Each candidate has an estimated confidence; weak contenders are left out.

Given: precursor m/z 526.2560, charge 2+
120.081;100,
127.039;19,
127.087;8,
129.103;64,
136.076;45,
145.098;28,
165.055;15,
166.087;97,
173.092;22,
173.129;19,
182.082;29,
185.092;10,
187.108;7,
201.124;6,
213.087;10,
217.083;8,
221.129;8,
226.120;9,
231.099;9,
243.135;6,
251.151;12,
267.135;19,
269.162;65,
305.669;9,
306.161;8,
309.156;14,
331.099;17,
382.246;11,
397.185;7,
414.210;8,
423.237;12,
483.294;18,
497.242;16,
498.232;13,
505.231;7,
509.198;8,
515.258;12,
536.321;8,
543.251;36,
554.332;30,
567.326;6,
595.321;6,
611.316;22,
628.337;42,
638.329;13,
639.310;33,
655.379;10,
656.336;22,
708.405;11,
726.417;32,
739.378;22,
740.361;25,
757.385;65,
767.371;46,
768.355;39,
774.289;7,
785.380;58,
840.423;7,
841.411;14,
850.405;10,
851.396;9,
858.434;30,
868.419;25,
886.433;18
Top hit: QEREIETF
Probability: 99%
Next best: none in contention
PTMs: none | Formula: C45H70N12O17 | Calculated mass: 1050.4982 Da | Matched intensity: 44% | Cleavages seen: 5 of 7 | Protein match: Serine/threonine-protein kinase TAO3 (TAOK3, Q9H2K8) | Location: 868-875 | Species: Homo sapiens | Precursor neutral mass: 1050.497 Da
Explained peaks: {"imm(F)": 120.081, "y1": 166.087, "y2": 267.135, "b3-NH3": 397.185, "b3": 414.210, "a4": 515.258, "b4": 543.251, "b5-H2O": 638.329, "b5-NH3": 639.310, "b5": 656.336, "a6": 757.385, "b6-H2O": 767.371, "b6-NH3": 768.355, "b6": 785.380, "a7": 858.434, "b7-H2O": 868.419, "b7": 886.433}

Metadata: The material is from Homo sapiens. Sample details: material: lung tumor tissue; clinical group: non-small cell lung carcinoma; extract: MHC class I immunoprecipitation (W6/32), eluted peptides. Keep in mind that nobody digested this sample with a protease before measuring it. Mass spectrometer: orbitrap.